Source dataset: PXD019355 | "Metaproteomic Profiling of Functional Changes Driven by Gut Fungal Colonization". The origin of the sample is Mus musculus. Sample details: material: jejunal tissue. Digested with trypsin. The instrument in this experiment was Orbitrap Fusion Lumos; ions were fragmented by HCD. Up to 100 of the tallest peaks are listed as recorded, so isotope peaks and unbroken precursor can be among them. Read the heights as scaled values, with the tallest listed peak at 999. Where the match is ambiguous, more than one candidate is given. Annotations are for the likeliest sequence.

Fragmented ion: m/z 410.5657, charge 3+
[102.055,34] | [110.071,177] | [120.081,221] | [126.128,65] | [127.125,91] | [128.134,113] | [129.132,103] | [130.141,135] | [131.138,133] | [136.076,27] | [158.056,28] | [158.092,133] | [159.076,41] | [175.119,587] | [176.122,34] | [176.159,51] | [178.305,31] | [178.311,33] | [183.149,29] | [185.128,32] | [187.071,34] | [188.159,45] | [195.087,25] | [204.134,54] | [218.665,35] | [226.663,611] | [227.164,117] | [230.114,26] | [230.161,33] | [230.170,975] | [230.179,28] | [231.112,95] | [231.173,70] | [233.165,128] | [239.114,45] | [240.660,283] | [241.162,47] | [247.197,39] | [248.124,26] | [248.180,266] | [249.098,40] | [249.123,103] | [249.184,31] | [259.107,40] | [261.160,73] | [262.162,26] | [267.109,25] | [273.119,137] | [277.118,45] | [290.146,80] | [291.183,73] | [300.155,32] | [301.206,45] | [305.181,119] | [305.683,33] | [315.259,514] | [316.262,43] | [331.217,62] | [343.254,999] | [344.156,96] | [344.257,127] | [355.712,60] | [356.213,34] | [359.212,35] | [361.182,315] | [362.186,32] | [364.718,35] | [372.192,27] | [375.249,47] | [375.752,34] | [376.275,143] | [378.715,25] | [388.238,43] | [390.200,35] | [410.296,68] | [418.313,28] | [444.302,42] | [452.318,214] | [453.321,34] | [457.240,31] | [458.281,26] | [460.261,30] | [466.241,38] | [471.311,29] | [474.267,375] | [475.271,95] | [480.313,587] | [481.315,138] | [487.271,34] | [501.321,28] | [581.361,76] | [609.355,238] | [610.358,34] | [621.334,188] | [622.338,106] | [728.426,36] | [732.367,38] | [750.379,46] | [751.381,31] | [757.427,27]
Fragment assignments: imm. E (102.055), imm. H (110.071), imm. F (120.081), tag reporter (126.128), tag reporter (127.125), tag reporter (128.134), tag reporter (129.132), tag reporter (130.141), tag reporter (131.138), y1-NH3 (158.092), AD-CO internal (159.076), y1 (175.119), y1 iso1 (176.122), LA internal (185.128), AD internal (187.071), tag ion (230.170), tag ion iso1 (231.173), FL-CO internal (233.165), HE-CO internal (239.114), b2^2 (240.660), b2^2 iso1 (241.162), HE-H2O internal (249.098), EF-CO internal (249.123), EF-H2O internal (259.107), FL internal (261.160), FL internal iso1 (262.162), HE internal (267.109), y2-NH3 (273.119), EF internal (277.118), y2 (290.146), LAD internal (300.155), b3^2 (305.181), b3^2 iso1 (305.683), a1 (315.259), a1 iso1 (316.262), b1 (343.254), y3-NH3 (344.156), b1 iso1 (344.257), y3 (361.182), y3 iso1 (362.186), EFL-H2O internal (372.192), b4^2 (378.715), EFL internal (390.200), a2 (452.318), a2 iso1 (453.321), y4-NH3 (457.240), y4 (474.267), y4 iso1 (475.271), b2 (480.313), b2 iso1 (481.315), a3 (581.361), b3 (609.355), b3 iso1 (610.358), y5 (621.334), y5 iso1 (622.338), y6-H2O (732.367), y6 (750.379), y6 iso1 (751.381)
Top hit: [TMT6plex]-LHEFLADR
Est. probability: 99%
Mods: a TMT 6/10/11-plex tag on the N-terminus
Formula: C53[13C]4H89N14[15N]O15
Calculated monoisotopic mass: 1228.6767 Da
Precursor mass error: -1.2 ppm
Bond coverage: 7 of 7
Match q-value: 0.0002
Taxon: Mus musculus
Residues whose order the peaks leave open: none